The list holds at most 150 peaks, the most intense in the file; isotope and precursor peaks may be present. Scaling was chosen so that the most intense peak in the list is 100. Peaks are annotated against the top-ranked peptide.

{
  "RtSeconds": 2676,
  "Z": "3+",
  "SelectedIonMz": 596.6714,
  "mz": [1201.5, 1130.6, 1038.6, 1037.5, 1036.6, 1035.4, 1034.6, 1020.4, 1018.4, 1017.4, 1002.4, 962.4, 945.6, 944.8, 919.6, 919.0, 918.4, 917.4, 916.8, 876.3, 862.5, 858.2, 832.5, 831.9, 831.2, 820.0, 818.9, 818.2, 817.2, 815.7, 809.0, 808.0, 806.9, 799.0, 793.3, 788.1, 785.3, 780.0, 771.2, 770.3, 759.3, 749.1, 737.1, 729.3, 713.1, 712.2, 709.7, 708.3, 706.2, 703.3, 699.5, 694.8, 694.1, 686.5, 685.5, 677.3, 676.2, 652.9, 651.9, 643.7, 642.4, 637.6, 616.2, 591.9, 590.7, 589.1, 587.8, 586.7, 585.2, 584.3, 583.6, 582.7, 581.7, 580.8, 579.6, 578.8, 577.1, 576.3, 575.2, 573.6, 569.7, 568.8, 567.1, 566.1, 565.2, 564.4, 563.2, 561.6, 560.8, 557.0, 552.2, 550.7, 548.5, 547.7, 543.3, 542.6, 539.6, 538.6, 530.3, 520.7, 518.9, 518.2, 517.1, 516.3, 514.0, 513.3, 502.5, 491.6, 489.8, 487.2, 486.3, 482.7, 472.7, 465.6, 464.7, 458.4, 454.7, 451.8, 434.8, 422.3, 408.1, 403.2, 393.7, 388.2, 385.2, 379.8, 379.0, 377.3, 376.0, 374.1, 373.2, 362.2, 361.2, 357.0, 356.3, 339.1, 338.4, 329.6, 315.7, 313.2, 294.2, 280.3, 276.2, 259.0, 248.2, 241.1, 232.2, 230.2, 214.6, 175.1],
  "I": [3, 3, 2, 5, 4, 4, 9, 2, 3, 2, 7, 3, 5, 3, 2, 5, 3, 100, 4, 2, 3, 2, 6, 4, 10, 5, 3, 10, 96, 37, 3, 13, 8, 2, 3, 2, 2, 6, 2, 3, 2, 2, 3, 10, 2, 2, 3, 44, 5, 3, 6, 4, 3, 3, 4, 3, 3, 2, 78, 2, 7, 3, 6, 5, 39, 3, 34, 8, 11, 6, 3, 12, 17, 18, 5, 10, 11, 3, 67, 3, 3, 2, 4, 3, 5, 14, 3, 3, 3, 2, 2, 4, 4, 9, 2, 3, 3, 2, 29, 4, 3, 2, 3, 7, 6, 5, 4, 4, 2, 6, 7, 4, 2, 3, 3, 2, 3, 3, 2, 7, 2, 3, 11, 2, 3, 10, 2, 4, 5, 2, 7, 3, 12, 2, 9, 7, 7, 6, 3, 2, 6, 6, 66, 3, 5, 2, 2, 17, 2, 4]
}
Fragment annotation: 175.1 y1 +R, 276.2 y2 +T, 373.2 y3 +P, 486.3 y4 +L, 729.3 y6 +EN, 945.6 y8 +SE, 1002.4 y9 +G, 1130.6 y10 +Q, 1201.5 y11 +A, 393.7 b3++ +[TMT6plex]-K[TMT6plex]AQ, 530.3 b6++ +GSE, 651.9 b8++ +EN, 708.3 b9++ +L, 356.3 y3-NH3 or y6-H2O++, 590.7 precursor-H2O+++, 374.1 y3 M+1
Possible sequences: {"[TMT6plex]-K[TMT6plex]AQGSEENLPTR": "99%"}
Modifications: a TMT 6/10/11-plex tag on the N-terminus and a TMT 6/10/11-plex tag on K1; Formula: C70[13C]8H132N20[15N]2O25; Explained intensity: 26%; Bond coverage: 9 of 11; Protein: Nucleolar MIF4G domain-containing protein 1 (PAPYR_12533, A0ABQ8U1R6); Species: Paratrimastix pyriformis; Measured neutral mass: 1786.992 Da

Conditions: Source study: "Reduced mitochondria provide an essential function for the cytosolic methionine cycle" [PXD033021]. The origin of the sample is Paratrimastix pyriformis. Digestion: trypsin. Note that the data were acquired on Orbitrap Fusion with CID fragmentation. The fragment scans are low resolution (about ±0.5 m/z).